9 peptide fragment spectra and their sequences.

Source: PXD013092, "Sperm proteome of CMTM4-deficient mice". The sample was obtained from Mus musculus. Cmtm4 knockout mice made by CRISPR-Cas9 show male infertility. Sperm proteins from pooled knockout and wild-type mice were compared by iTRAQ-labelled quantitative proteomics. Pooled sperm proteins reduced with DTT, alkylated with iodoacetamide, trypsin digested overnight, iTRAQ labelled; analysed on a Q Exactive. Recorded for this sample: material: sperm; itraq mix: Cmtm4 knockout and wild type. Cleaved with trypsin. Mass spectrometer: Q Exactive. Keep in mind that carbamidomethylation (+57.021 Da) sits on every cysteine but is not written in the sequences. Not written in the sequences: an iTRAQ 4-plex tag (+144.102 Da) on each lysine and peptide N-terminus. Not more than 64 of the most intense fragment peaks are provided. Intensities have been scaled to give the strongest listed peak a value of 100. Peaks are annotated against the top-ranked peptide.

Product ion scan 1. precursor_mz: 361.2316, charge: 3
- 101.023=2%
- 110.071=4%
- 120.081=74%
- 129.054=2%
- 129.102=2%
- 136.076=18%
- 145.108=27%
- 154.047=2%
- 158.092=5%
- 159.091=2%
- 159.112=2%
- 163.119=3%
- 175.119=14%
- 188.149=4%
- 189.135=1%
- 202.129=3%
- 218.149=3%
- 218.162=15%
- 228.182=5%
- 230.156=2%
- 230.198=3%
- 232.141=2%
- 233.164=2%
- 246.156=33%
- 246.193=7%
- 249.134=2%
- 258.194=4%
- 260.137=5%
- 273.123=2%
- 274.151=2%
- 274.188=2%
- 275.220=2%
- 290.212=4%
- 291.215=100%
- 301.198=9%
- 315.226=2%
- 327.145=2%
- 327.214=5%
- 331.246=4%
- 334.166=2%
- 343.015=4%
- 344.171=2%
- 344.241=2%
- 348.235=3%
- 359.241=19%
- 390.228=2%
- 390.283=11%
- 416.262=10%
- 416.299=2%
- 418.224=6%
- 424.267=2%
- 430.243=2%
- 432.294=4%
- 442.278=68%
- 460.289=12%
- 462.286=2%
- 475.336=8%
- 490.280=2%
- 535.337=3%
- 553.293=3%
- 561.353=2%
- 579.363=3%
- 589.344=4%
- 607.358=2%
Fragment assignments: [(291.215, "y1"), (475.336, "y3"), (246.156, "b1"), (359.241, "b2"), (460.289, "b3"), (607.358, "b4"), (274.188, "y1-NH3"), (344.241, "y2-H2O"), (442.278, "b3-H2O"), (589.344, "b4-H2O"), (218.162, "a1"), (331.246, "a2"), (432.294, "a3"), (579.363, "a4"), (120.081, "Imm-F"), (145.108, "intact tag")]
Proposed sequence: TLTFIAK (90%)

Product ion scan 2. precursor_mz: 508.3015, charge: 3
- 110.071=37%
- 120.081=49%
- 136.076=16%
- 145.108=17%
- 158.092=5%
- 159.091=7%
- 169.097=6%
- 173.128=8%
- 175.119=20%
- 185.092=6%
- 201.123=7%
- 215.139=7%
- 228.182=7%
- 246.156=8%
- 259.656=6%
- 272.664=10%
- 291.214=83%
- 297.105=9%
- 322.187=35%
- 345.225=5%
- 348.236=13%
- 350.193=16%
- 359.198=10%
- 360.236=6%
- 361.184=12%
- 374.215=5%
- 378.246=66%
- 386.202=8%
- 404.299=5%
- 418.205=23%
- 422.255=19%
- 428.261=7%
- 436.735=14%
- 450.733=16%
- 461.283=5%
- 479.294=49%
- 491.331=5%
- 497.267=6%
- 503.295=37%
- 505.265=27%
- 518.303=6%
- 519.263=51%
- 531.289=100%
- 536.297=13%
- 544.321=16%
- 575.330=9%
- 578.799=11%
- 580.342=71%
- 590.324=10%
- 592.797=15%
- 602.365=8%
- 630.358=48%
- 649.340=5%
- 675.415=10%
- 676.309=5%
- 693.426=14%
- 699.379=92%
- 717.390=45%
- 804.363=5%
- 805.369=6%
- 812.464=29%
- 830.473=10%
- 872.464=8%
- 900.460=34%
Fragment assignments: [(291.214, "y1"), (378.246, "y2"), (479.294, "y3"), (580.342, "y4"), (693.426, "y5"), (246.156, "b1"), (361.184, "b2"), (418.205, "b3"), (531.289, "b4"), (630.358, "b5"), (717.390, "b6"), (830.473, "b7"), (360.236, "y2-H2O"), (461.283, "y3-H2O"), (675.415, "y5-H2O"), (699.379, "b6-H2O"), (812.464, "b7-H2O"), (503.295, "a4"), (602.365, "a5"), (173.128, "SL-CO internal"), (201.123, "SL internal"), (215.139, "LT internal"), (145.108, "intact tag")]
Proposed sequence: TDGLVSLLTTSK (99%)

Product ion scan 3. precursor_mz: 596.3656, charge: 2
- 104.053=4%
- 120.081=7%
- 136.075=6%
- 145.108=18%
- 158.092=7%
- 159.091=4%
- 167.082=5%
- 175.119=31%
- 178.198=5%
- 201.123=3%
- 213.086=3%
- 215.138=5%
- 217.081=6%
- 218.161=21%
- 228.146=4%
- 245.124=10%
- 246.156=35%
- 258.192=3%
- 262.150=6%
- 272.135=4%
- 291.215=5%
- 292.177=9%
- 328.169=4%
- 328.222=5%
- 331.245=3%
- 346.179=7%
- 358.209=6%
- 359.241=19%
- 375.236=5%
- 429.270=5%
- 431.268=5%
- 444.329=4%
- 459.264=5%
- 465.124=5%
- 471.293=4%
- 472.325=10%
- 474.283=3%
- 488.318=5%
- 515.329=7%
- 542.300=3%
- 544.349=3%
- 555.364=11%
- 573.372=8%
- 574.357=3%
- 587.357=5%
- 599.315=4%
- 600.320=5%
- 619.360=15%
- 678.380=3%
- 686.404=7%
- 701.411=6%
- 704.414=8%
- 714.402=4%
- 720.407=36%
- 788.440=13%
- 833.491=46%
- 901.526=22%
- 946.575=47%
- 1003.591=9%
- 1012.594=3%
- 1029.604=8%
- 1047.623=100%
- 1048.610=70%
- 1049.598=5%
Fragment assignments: [(175.119, "y1"), (262.150, "y2"), (375.236, "y3"), (488.318, "y4"), (619.360, "y5"), (720.407, "y6"), (833.491, "y7"), (946.575, "y8"), (246.156, "b1"), (359.241, "b2"), (472.325, "b3"), (573.372, "b4"), (704.414, "b5"), (158.092, "y1-NH3"), (245.124, "y2-NH3"), (358.209, "y3-NH3"), (471.293, "y4-NH3"), (555.364, "b4-H2O"), (686.404, "b5-H2O"), (218.161, "a1"), (331.245, "a2"), (444.329, "a3"), (587.357, "parent-H2O++"), (201.123, "LS internal"), (215.138, "LT internal"), (328.169, "LTM-H2O internal"), (328.222, "ILT internal"), (346.179, "LTM internal"), (459.264, "ILTM internal"), (104.053, "Imm-M"), (145.108, "intact tag")]
Proposed sequence: TILTMLLSR (99%)

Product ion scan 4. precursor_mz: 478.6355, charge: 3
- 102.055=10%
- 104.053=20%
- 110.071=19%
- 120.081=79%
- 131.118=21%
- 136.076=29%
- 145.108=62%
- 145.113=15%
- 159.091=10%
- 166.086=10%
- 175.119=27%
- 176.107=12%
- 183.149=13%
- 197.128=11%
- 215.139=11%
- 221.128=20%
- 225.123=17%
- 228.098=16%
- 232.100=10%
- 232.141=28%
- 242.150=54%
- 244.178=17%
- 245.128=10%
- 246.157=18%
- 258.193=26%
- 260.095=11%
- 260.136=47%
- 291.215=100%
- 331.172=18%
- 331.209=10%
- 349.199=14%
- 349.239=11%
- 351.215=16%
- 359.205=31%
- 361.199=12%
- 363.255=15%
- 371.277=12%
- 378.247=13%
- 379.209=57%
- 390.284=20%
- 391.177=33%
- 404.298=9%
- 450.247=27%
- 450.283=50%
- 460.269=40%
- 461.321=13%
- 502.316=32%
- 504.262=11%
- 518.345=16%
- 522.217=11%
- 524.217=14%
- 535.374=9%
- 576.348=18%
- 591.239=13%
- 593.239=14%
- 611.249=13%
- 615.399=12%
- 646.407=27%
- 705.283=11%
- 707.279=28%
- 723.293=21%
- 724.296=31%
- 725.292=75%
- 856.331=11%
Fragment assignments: [(291.215, "y1"), (390.284, "y2"), (461.321, "y3"), (576.348, "y4"), (258.193, "b1"), (371.277, "b2"), (518.345, "b3"), (646.407, "b4"), (120.081, "Imm-F"), (145.108, "intact tag")]
Proposed sequence: LIFQVLDAVK (99%)

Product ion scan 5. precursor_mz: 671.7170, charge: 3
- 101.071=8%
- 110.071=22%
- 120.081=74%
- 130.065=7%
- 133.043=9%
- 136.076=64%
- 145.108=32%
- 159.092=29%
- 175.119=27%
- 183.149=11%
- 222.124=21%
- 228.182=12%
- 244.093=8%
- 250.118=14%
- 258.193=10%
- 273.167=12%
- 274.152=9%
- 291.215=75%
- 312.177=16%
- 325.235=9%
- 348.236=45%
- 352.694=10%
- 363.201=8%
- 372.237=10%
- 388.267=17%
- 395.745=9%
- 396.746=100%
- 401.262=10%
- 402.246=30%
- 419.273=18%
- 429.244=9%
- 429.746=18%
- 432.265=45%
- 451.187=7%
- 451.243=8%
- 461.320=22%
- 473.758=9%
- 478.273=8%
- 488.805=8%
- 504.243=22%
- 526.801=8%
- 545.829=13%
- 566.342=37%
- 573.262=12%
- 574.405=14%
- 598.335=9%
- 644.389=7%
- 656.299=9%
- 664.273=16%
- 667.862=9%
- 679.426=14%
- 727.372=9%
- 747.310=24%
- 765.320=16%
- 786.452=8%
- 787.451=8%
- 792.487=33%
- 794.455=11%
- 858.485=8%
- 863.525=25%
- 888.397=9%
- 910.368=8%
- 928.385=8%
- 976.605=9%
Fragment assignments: [(291.215, "y1"), (419.273, "y2"), (566.342, "y3"), (679.426, "y4"), (794.455, "y5"), (792.487, "b4"), (396.746, "b4++"), (863.525, "b5"), (432.265, "b5++"), (976.605, "b6"), (488.805, "b6++"), (545.829, "b7++"), (667.862, "b9++"), (401.262, "y2-H2O"), (402.246, "y2-NH3"), (244.093, "NE internal"), (504.243, "DLFQ internal"), (101.071, "Imm-Q"), (120.081, "Imm-F"), (145.108, "intact tag")]
Proposed sequence: KLFDALNEDLFQK (98%)

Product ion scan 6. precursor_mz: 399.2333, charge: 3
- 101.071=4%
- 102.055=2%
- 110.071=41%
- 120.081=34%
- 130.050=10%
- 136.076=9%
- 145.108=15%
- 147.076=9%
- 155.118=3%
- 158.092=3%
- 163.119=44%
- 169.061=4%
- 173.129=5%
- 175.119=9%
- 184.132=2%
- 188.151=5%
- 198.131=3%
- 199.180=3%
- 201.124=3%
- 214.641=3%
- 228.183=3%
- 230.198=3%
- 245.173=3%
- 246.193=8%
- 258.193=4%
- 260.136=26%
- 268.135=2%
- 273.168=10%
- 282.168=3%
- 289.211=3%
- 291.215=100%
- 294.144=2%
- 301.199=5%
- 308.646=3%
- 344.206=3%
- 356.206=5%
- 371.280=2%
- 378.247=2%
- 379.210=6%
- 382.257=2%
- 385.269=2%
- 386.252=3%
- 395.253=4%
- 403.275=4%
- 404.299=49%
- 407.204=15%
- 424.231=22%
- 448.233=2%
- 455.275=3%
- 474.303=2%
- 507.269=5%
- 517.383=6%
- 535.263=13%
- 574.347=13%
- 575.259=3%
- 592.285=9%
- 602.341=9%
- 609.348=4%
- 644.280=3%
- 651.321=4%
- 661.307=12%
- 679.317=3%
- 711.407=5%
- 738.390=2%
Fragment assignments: [(291.215, "y1"), (404.299, "y2"), (517.383, "y3"), (395.253, "y6++"), (260.136, "b1"), (407.204, "b2"), (535.263, "b3"), (592.285, "b4"), (679.317, "b5"), (575.259, "b4-NH3"), (661.307, "b5-H2O"), (379.210, "a2"), (507.269, "a3"), (651.321, "a5"), (173.129, "SL-CO internal"), (201.124, "SL internal"), (101.071, "Imm-Q"), (120.081, "Imm-F"), (145.108, "intact tag")]
Proposed sequence: DFQGSLIK (99%)

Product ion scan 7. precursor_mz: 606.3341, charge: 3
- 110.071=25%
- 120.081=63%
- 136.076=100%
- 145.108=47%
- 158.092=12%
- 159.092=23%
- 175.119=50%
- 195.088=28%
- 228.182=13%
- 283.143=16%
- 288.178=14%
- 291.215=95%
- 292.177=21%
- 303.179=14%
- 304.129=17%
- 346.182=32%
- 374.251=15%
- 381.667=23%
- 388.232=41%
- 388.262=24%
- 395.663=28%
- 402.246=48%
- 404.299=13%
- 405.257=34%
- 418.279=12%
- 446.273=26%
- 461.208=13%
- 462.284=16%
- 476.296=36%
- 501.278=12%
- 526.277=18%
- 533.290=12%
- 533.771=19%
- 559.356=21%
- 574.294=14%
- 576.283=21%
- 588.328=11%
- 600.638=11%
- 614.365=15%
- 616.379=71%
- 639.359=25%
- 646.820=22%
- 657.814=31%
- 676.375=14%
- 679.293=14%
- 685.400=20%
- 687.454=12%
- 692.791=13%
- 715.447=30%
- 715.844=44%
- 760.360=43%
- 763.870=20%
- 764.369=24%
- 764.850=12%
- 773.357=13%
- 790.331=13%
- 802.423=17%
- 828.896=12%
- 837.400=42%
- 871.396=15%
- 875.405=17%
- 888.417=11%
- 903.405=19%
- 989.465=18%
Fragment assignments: [(175.119, "y1"), (346.182, "y3"), (461.208, "y4"), (574.294, "y5"), (760.360, "y7"), (888.417, "y8"), (989.465, "y9"), (446.273, "b3"), (559.356, "b4"), (616.379, "b5"), (715.447, "b6"), (158.092, "y1-NH3"), (871.396, "y8-NH3"), (418.279, "a3"), (687.454, "a6"), (145.108, "intact tag")]
Proposed sequence: STLLGVLTQGELDNGR (99%)

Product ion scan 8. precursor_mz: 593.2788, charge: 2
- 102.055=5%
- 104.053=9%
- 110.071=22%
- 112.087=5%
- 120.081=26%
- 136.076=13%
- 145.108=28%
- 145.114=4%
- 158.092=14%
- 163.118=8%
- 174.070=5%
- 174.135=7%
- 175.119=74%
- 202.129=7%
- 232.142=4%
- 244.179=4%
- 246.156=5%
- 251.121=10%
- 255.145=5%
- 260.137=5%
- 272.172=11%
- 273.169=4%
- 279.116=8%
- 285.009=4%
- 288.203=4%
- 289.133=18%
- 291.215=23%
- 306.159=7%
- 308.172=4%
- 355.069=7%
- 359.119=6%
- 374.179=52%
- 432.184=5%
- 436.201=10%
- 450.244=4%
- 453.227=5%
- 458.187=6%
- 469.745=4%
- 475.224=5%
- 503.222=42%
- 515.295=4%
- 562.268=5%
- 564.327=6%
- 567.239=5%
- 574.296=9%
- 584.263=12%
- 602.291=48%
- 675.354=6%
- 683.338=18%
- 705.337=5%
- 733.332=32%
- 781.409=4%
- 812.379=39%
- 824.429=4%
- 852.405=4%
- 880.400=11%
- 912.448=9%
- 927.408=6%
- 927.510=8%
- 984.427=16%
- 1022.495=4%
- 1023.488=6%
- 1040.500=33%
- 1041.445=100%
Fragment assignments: [(175.119, "y1"), (306.159, "y2"), (453.227, "y3"), (584.263, "y4"), (683.338, "y5"), (812.379, "y6"), (927.408, "y7"), (984.427, "y8"), (202.129, "b1"), (374.179, "b3"), (503.222, "b4"), (602.291, "b5"), (733.332, "b6"), (880.400, "b7"), (158.092, "y1-NH3"), (289.133, "y2-NH3"), (436.201, "y3-NH3"), (567.239, "y4-NH3"), (174.135, "a1"), (475.224, "a4"), (574.296, "a5"), (705.337, "a6"), (852.405, "a7"), (251.121, "MF-CO internal"), (279.116, "MF internal"), (102.055, "Imm-E"), (104.053, "Imm-M"), (112.087, "Imm-R-NH3"), (120.081, "Imm-F"), (145.108, "intact tag")]
Proposed sequence: GGDEVMFMR (99%)

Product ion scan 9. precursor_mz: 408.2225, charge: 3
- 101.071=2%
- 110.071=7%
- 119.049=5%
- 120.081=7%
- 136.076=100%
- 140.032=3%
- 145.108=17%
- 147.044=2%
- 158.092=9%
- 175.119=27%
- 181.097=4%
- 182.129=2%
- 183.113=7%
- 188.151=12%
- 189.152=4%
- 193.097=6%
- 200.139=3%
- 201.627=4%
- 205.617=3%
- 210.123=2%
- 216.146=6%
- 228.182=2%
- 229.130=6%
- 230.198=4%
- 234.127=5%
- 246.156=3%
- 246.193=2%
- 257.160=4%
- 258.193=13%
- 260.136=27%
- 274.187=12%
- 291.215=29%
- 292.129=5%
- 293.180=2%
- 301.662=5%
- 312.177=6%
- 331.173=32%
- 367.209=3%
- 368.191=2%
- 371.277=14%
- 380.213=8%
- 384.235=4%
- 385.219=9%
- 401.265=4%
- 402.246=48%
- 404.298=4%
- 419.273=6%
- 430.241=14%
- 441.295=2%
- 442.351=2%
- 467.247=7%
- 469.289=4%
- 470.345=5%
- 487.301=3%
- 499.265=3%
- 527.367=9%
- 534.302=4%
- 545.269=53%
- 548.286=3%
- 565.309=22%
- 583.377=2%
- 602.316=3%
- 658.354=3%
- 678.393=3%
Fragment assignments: [(175.119, "y1"), (274.187, "y2"), (402.246, "y3"), (201.627, "y3++"), (565.309, "y4"), (678.393, "y5"), (216.146, "b1"), (331.173, "b2"), (430.241, "b3"), (545.269, "b4"), (658.354, "b5"), (158.092, "y1-NH3"), (257.160, "y2-NH3"), (384.235, "y3-H2O"), (385.219, "y3-NH3"), (548.286, "y4-NH3"), (188.151, "a1"), (292.129, "YQ internal"), (101.071, "Imm-Q"), (136.076, "Imm-Y"), (145.108, "intact tag"), (189.152, "a1 13C")]
Proposed sequence: ADVDLYQVR (99%)